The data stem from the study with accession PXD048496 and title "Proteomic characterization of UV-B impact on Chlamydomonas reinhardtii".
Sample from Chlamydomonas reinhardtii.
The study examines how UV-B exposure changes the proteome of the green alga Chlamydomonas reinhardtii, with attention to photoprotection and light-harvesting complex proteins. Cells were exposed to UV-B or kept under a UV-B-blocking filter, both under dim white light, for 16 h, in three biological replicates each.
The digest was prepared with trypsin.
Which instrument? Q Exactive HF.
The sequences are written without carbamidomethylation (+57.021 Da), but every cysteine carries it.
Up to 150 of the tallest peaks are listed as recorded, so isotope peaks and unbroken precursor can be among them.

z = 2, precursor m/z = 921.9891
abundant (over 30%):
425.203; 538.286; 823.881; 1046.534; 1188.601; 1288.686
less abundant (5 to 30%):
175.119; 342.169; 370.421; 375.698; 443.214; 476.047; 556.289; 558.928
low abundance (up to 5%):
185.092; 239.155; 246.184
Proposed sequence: [Formyl]-LAETLVAAPSKTEEEVK (0.40)
Measured neutral mass: 1841.964 Da
Ions assigned: 185.092 -> int PS, 246.184 -> y_2, 342.169 -> b_3, 425.203 -> b_4-H2O, 443.214 -> b_4, 538.286 -> b_5-H2O, 556.289 -> b_5, 1046.534 -> y_9, 1188.601 -> y_11